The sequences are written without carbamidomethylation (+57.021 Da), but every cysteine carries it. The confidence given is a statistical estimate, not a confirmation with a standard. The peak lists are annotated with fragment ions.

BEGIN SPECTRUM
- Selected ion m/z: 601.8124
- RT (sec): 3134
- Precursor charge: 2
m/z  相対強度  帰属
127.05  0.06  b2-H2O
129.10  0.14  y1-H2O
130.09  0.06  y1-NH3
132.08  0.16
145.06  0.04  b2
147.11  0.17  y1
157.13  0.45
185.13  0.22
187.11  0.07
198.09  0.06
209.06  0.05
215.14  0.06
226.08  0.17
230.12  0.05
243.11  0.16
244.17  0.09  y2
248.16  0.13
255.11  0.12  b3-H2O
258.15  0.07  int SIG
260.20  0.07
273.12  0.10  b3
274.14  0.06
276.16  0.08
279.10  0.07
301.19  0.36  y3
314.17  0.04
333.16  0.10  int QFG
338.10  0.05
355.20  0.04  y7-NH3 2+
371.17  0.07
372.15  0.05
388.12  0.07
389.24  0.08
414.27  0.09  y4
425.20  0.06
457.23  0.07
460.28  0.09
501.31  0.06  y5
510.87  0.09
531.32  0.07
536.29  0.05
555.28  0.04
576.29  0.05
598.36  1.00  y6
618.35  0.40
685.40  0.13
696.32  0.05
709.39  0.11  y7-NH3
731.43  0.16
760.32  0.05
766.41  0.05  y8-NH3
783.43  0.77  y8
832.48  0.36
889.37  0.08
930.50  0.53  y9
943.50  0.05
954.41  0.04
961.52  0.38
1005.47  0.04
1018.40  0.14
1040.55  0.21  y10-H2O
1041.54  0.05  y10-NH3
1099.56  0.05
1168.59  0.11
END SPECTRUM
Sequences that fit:
- GSQFGQPSIGPK, 0.99
Chemical formula: C53H83N15O17 | Theoretical neutral mass: 1201.6091 Da | Precursor error: +0.9 ppm | Matched intensity: 47% | Cleavages seen: 9 of 11 | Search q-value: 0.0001 | Precursor neutral mass: 1201.610 Da
Further peaks fit a co-eluting peptide: NQETISAALEK (2+), giving b2 243.11, y2 276.16, b3 372.15, y3 389.24, y4 460.28, y5 531.32, y6 618.35, y7 731.43, y8 832.48, y9 961.52

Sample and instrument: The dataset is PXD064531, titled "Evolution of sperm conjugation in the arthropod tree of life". Experimental condition: organism: Cuerna striata; material: spermatostyles (pooled from several males); extract: SDS-PAGE gel slice, in-gel tryptic digest; fraction: gel slice 3. Proteins were proteolysed with trypsin. The experiment used Orbitrap Fusion Lumos as its mass spectrometer.